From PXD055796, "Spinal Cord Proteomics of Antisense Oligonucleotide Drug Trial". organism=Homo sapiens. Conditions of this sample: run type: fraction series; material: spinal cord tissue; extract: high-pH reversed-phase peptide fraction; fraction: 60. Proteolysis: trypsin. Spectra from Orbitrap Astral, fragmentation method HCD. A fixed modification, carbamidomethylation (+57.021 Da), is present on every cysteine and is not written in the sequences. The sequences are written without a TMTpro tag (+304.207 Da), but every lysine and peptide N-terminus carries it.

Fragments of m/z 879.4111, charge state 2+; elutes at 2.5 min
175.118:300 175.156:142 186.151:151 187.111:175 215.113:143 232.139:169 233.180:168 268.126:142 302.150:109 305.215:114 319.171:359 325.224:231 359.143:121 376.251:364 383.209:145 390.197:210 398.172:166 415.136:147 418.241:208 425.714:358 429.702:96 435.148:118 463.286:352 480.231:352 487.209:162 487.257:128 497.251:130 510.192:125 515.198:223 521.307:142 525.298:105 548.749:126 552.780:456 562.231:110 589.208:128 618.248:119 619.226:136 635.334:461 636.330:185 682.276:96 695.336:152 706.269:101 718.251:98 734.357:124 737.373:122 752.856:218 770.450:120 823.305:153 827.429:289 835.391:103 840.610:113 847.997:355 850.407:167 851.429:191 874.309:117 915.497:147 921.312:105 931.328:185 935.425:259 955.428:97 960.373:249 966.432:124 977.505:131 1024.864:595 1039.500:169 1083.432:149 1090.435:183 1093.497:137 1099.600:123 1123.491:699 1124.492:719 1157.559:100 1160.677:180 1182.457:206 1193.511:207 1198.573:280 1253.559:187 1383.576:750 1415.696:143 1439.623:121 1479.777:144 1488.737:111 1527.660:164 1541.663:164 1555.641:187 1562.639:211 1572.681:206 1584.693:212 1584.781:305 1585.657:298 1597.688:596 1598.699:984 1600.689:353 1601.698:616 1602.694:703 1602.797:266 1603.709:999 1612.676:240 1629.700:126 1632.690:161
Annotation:
  175.12 y1 +R
  232.14 y2 +G
  319.17 y3 +S
  418.24 y4 +V
  1123.49 y11
  376.25 b1 +A
  463.29 b2 +S
  635.33 b4 +GD
  850.41 b7 +SGA
  1253.56 b10 +GCW
  215.11 y2-NH3
  302.15 y3-NH3
  487.26 y5-H2O
  305.22 whole tag
  1124.49 y11 isotope
Call: ASGDSGAGCWSVSGR, very strong, 99%
Elemental formula: C65[13C]7H113N21[15N]2O26S; Precursor mass error: -2.7 ppm; Backbone bonds with an ion: 9 of 14; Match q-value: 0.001; Source protein: Tripeptidyl-peptidase 1 (TPP1, O14773); Species: Homo sapiens; Precursor neutral mass: 1756.808 Da; Termini: one end was not made by the enzyme; Order not fixed by the main ion series: G3-D4, S5-A7, G8-W10